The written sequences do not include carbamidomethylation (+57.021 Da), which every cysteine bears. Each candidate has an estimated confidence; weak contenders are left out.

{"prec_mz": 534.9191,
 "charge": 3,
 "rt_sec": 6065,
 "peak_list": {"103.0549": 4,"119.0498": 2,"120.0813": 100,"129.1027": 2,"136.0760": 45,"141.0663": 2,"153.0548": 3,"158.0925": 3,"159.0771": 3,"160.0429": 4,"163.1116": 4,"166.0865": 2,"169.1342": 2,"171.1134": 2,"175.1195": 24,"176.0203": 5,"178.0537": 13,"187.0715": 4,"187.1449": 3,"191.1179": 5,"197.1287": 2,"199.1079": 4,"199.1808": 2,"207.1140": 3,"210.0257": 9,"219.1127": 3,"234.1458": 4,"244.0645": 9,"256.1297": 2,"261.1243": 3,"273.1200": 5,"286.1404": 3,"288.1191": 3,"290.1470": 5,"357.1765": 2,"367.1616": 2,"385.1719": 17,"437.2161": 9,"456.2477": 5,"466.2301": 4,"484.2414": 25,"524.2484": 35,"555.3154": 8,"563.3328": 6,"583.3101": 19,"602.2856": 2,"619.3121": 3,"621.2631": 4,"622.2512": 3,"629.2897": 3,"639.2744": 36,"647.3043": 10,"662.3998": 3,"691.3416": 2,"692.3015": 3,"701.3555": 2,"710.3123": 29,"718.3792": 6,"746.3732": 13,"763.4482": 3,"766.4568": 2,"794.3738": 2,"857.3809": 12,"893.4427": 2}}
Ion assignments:
175.12	y1
290.15	y2
437.22	y3
219.11	y3++
524.25	y4
639.27	y5
710.31	y6
857.38	y7
197.13	b2
484.24	b5
583.31	b6
746.37	b7
893.44	b8
158.09	y1-NH3
273.12	y2-NH3
621.26	y5-H2O
622.25	y5-NH3
692.30	y6-H2O
466.23	b5-H2O
169.13	a2
456.25	a5
555.32	a6
718.38	a7
141.07	int TG-H2O
159.08	int TG
171.11	int PT-CO
187.07	int GE
199.11	int PT
256.13	int PTG
286.14	int GEV
288.12	int TGE
385.17	int PTGE
647.30	int PTGEVY
120.08	imm(F)
136.08	imm(Y)
Ranked matches:
1. VPTGEVYFADSFDR (near certain, 99%)
Theoretical neutral mass: 1601.7362 Da
Backbone bonds with an ion: 10 of 13
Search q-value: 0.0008
From protein: Calnexin (CANX, P27824)
Location: 64-77
Species: Homo sapiens
Termini: one end was not made by the enzyme

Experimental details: Species: Homo sapiens. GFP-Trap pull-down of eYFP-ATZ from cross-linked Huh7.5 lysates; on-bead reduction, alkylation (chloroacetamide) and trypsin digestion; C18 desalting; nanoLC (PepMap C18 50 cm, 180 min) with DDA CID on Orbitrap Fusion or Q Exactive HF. The sample: strain: Huh7.5; material: hepatoma cells; treatment: transfected with eYFP-ATZ; extract: GFP-Trap pull-down of eYFP-ATZ. The protease here was trypsin. Ions fragmented via HCD.